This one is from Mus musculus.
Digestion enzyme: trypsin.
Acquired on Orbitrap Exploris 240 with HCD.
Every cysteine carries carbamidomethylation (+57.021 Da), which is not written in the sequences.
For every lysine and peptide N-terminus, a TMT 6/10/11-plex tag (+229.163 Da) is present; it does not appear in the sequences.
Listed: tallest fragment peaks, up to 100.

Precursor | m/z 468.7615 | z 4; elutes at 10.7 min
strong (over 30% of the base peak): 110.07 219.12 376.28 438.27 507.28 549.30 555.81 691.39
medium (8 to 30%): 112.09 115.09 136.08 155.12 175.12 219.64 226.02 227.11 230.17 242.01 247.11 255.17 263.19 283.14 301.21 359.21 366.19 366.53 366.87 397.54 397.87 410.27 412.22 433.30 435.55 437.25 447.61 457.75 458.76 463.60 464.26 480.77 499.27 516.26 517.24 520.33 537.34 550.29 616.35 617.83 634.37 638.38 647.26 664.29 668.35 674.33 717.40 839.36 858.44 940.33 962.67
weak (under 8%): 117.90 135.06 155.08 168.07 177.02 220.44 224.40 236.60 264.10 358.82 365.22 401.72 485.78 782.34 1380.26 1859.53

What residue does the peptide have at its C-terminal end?
Lysine [K].

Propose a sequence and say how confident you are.
AHVTHHSRPEDK (very strong)

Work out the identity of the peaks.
{"immonium H": 110.07, "b2": 438.27, "y7^2": 549.30, "y1": 376.28, "tag ion": 230.17, "y6^2": 480.77, "b3": 537.34, "b1": 301.21, "y8^2": 617.83, "y4": 717.40, "y9^2": 668.35, "b2^2": 219.64, "y5^2": 437.25, "a2": 410.27, "y7^3": 366.53, "b4": 638.38, "immonium R-NH3": 112.09, "y8^3": 412.22, "precursor-H2O^4": 464.26}